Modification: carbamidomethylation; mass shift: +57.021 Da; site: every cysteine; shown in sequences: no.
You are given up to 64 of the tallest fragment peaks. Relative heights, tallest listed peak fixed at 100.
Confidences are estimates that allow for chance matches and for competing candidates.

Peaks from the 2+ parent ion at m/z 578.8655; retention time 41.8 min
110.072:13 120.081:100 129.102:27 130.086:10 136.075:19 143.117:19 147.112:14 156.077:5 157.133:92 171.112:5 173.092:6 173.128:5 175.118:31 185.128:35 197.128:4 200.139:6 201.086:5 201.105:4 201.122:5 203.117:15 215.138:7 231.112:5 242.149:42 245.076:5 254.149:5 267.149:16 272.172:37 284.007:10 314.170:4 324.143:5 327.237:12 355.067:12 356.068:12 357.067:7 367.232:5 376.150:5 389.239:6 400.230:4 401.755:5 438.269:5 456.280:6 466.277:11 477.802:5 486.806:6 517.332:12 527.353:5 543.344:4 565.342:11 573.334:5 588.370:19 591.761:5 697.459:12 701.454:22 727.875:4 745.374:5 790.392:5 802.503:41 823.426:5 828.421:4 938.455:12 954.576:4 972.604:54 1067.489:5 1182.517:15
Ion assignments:
129.102,y1-H2O
130.086,y1-NH3
143.117,IG-CO internal
147.112,y1
157.133,a2
171.112,IG internal
185.128,b2
197.128,LT-H2O internal
200.139,AK internal
215.138,LT internal
242.149,b3
389.239,y3
401.755,y7++
438.269,b5-H2O
456.280,b5
477.802,y9-H2O++
486.806,y9++
517.332,y4
543.344,y10++
588.370,y5
701.454,y6
802.503,y7
972.604,y9
Top hit: AIGLTLAKLEK
Certainty: 0.99
Modifications: none | Calculated mass: 1155.7227 Da | Intensity explained: 49% | Species: Homo sapiens | Stretches of unproven order: L9-E10

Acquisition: Species: Homo sapiens. The technique used to fragment the peptides was HCD.